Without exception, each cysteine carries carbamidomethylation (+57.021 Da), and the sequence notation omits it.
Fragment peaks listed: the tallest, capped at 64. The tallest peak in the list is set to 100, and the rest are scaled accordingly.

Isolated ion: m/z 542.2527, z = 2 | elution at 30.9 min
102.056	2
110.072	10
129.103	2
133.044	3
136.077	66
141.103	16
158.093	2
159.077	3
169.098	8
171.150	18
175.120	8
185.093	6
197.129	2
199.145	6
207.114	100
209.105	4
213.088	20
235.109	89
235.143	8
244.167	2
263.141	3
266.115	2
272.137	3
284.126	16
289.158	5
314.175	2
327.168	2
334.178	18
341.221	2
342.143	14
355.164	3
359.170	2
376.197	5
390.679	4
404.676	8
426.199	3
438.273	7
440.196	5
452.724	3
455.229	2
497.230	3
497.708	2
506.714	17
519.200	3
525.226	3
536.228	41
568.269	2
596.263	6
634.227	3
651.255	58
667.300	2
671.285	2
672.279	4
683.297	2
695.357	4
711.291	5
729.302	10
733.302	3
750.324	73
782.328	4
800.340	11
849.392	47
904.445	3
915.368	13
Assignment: AYVVDCSNR
Chance of being right: 99%
Error: +8.6 ppm; Explained intensity: 70%; Backbone bonds with an ion: 6 of 8; Taxon: Homo sapiens; Precursor neutral mass: 1082.491 Da
Ions assigned:
y(1) +R	175.12
y(3) +SN	376.20
y(4) +C	536.23
y(5) +D	651.26
y(6) +V	750.32
y(7) +V	849.39
b(2) +AY	235.11
b(3) +V	334.18
y(1)-NH3	158.09
y(2)-NH3	272.14
y(3)-NH3	359.17
y(4)-NH3	519.20
y(5)-NH3	634.23
y(6)-NH3	733.30
a(2)	207.11
int VV-CO	171.15
int VV	199.15
int YV-CO	235.14
int YV	263.14
int VVD	314.18
C(cam) immonium	133.04
Y immonium	136.08
Looks chimeric with: APDAGGCLHAD (2+), giving b(2) 169.10, b(3) 284.13, y(3) 342.14, b(4) 355.16, y(4) 455.23, y(6) 672.28, y(7) 729.30, y(8) 800.34, y(9) 915.37

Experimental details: In terms of species, the sample is from Homo sapiens. The sample: method: Q Exactive, LC-MS/MS. MS/MS fragmentation: HCD.